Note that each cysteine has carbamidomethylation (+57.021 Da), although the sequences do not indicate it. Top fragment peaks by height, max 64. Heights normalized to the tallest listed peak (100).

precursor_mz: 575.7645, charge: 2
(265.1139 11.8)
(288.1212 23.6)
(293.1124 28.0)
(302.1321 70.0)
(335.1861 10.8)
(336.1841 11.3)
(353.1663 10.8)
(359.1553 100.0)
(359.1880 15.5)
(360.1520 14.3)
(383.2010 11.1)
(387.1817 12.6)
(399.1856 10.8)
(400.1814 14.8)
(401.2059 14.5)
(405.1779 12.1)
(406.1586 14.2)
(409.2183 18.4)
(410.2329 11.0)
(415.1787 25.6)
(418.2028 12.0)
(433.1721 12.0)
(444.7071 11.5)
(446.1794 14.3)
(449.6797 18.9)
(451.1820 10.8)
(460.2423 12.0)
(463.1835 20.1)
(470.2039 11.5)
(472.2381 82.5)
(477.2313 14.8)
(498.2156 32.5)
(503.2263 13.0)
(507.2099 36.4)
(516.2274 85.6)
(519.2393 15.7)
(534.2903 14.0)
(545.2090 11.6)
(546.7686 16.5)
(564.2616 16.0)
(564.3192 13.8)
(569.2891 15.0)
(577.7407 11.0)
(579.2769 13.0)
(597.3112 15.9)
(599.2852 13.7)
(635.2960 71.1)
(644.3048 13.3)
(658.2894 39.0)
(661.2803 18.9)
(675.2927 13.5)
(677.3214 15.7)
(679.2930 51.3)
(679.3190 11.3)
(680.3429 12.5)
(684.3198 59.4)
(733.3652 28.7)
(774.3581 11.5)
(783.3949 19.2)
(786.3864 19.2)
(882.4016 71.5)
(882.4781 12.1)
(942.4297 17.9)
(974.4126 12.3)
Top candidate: ATDVEYLGPGE
Assignment confidence: firm, 99%
Modified residues: none; Molecular formula: C50H75N11O20; Share of listed intensity explained: 41%; Taxon: Caulobacter vibrioides; Neutral mass: 1149.514 Da; Cleavage: one end was not made by the enzyme; Residues the ladder does not order: A1-D3, P9-E11
Explained peaks: {"288.1212": "b3", "302.1321": "y3", "359.1553": "y4", "359.1880": "a4", "387.1817": "b4", "472.2381": "y5", "498.2156": "b5-H2O", "507.2099": "internal-DVEY", "516.2274": "b5", "635.2960": "y6", "661.2803": "b6-H2O", "679.2930": "b6", "774.3581": "b7-H2O"}

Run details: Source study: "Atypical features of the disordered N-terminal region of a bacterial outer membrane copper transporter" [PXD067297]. The analysed material came from Caulobacter vibrioides NA1000. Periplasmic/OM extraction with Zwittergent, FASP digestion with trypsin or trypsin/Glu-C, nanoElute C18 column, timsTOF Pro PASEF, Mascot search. The enzyme used for digestion was trypsin. Acquired on timsTOF Pro.